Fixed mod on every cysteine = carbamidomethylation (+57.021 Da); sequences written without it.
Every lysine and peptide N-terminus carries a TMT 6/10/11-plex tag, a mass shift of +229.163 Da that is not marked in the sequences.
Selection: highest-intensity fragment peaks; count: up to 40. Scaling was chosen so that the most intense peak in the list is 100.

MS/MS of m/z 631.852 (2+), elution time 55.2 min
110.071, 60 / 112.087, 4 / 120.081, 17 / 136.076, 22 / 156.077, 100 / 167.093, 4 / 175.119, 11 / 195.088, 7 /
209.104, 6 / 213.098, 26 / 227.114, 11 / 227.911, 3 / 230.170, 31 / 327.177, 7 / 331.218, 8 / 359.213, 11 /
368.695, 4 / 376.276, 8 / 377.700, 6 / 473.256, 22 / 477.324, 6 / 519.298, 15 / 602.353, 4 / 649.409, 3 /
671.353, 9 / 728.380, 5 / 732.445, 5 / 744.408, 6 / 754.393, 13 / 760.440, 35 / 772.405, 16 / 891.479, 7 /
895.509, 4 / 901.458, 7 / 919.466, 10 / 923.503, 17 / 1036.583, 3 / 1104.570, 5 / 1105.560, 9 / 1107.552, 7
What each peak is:
* 156.077 = y1
* 227.114 = y2
* 744.408 = y6
* 331.218 = b1
* 519.298 = b3
* 760.440 = b5
* 923.503 = b6
* 1036.583 = b7
* 209.104 = y2-H2O
* 732.445 = a5
* 895.509 = a6
* 110.071 = Imm-H
* 136.076 = Imm-Y
* 230.170 = whole tag
Likeliest peptide: TSTIQYLAH - high, 99%
Modifications: only the fixed ones; Elemental formula: C54[13C]4H92N13[15N]O17; Backbone bonds with an ion: 6 of 8; Source protein: Midasin (MDN1, Q9NU22); Residues: 684-692; Organism: Homo sapiens; Observed mass: 1261.689 Da; Residues whose order the peaks leave open: S2-T3, I4-Q5

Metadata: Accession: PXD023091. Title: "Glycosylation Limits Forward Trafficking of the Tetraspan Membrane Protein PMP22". Biological source: Homo sapiens. Sample details: strain: HEK293; material: cell lysate; treatment: anti-myc co-immunoprecipitation (PMP22 bait); extract: anti-myc immunoprecipitate; method: TMT 6-plex, MudPIT LC-MS/MS. Proteins were cut into peptides with trypsin. Fragmentation technique: HCD.